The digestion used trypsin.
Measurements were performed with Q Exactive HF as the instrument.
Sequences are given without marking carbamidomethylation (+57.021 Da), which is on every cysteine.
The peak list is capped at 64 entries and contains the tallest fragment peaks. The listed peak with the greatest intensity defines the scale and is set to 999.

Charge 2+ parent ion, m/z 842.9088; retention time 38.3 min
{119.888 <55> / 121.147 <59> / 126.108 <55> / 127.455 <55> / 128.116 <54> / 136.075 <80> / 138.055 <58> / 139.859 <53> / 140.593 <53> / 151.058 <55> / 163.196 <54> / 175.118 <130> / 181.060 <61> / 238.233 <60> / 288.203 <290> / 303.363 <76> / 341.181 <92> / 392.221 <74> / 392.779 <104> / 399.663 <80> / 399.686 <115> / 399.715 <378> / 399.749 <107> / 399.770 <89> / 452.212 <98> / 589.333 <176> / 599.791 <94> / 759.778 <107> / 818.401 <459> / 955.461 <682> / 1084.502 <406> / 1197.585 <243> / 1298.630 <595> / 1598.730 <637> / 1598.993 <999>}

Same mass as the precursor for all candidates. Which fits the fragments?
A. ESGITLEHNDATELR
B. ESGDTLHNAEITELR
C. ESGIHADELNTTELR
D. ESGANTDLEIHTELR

A, that is, ESGITLEHNDATELR.

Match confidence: 99%
Fragment annotation: 175.12 (y1), 288.20 (y2), 589.33 (y5), 818.40 (y7), 955.46 (y8), 1084.50 (y9), 1197.59 (y10), 1298.63 (y11)